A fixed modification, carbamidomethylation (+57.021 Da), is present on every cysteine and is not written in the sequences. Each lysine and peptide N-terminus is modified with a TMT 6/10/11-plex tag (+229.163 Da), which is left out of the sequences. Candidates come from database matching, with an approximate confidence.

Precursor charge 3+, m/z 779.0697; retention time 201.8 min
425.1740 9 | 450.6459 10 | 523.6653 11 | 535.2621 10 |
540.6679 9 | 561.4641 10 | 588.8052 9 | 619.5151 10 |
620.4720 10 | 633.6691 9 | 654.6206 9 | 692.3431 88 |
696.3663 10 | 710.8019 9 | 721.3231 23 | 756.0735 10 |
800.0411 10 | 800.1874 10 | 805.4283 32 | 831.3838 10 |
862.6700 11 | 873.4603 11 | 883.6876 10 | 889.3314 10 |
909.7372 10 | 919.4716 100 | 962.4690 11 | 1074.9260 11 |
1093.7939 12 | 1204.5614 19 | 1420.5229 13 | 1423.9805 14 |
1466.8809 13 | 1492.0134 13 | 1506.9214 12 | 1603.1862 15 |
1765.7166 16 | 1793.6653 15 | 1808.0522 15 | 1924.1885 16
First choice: AEFDINVLNQQLADMTQR
Posterior probability: 0.90
Formula: C97[13C]4H164N27[15N]O33S | Monoisotopic mass: 2334.1841 Da | Error: +1.4 ppm | Intensity explained: 43% | Backbone bonds with an ion: 7 of 17 | Precursor neutral mass: 2334.187 Da | Stretches of unproven order: A1-D4, V7-L8, N9-Q10, Q11-L12, A13-D14, M15-R18
Assignments:
y4: 535.2621
y6: 721.3231
y8: 962.4690
y10: 1204.5614
b4: 692.3431
b5: 805.4283
b6: 919.4716

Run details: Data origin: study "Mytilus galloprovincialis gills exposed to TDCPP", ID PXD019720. Species of origin: Mytilus galloprovincialis. Recorded for this sample: run type: fraction series; material: gills; mixed conditions: control, solvent control (acetone) and TDCPP 10 µg/L at 7 and 28 days; extract: high pH reversed-phase peptide fraction; fraction: fraction 5. The digest was prepared with trypsin. The mass spectrometer used for acquisition was LTQ Orbitrap Elite.